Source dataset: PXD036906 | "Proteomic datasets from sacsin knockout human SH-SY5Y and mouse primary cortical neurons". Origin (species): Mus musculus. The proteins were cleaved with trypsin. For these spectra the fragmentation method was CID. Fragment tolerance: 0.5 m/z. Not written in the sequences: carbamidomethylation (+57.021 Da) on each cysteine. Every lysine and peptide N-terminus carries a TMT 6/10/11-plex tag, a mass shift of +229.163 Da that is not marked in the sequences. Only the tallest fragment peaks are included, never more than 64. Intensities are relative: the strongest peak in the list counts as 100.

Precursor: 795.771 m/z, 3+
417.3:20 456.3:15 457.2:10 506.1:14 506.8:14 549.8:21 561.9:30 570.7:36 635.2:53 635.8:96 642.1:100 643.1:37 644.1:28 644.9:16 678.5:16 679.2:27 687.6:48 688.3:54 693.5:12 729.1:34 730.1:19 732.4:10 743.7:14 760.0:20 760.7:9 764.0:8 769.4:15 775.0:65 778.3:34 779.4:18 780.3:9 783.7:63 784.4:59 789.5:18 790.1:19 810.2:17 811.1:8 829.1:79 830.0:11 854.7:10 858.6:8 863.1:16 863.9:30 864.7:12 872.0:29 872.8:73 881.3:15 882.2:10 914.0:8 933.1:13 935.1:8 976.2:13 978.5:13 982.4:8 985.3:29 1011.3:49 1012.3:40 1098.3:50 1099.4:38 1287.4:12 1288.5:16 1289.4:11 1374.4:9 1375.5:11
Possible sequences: {"LIPSAVATGTFSPNASPGAEIR": "90%"}
Elemental formula: C103[13C]4H174N27[15N]O33; Theoretical neutral mass: 2384.2903 Da; Intensity explained: 42%; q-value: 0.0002; Observed mass: 2384.291 Da
Fragment matches: 642.1 [y6], 729.1 [y7], 1011.3 [y10], 506.1 [y10^2+], 1098.3 [y11], 549.8 [y11^2+], 456.3 [b2], 810.2 [b6], 881.3 [b7], 982.4 [b8], 1287.4 [b11], 1374.4 [b12], 688.3 [b12^2+], 829.1 [b15^2+], 985.3 [b19^2+], 635.2 [b11-H2O^2+], 643.1 [y6 isotope], 730.1 [y7 isotope], 811.1 [b6 isotope], 882.2 [b7 isotope], 1012.3 [y10 isotope], 1099.4 [y11 isotope]